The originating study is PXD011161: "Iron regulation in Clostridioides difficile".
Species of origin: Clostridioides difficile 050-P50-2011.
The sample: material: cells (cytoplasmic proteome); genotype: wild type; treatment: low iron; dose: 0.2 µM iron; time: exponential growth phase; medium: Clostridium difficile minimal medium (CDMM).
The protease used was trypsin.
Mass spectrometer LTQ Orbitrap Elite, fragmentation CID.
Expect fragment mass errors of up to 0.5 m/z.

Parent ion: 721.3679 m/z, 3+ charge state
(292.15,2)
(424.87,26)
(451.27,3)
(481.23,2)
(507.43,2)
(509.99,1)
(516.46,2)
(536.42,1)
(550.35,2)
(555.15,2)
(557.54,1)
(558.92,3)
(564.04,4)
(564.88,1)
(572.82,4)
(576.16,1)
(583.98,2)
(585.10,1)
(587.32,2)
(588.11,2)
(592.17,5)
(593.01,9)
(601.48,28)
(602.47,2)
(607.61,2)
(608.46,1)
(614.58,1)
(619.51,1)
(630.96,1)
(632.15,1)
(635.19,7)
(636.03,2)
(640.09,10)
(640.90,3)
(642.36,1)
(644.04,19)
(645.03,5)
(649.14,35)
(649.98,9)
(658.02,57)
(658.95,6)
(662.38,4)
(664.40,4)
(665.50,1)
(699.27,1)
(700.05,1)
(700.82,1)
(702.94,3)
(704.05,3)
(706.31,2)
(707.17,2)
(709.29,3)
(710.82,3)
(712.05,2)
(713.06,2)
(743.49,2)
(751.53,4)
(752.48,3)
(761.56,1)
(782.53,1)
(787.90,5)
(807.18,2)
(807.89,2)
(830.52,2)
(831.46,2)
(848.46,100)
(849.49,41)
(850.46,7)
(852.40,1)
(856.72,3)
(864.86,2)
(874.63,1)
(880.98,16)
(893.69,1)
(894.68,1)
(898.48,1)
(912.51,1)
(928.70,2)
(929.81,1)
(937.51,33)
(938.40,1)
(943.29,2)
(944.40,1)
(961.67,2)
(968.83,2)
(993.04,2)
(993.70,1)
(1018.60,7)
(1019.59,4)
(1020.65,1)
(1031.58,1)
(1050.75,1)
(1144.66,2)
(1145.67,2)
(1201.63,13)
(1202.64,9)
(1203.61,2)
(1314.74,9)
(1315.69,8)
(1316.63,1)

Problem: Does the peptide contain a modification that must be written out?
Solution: No, none to report.

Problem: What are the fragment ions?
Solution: 424.87 is y7++ | 451.27 is y3+ | 516.46 is b9++ | 550.35 is y4+ | 572.82 is b10++ | 601.48 is b11++ | 649.14 is b12-H2O++ | 658.02 is b12++ | 664.40 is y5+ | 665.50 is y5+ iso1 | 751.53 is y6+ | 848.46 is y7+ | 849.49 is y7+ iso1 | 856.72 is b16++ | 1018.60 is y9+ | 1019.59 is y9+ iso1 | 1201.63 is b11+ | 1202.64 is b11+ iso1 | 1314.74 is b12+

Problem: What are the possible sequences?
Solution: IYEHVTSNSLGIPSNVFER [very strong, 99%]

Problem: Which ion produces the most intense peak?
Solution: m/z 848.46 corresponds to y7+, i.e. the last 7 residues (PSNVFER), charge 1+.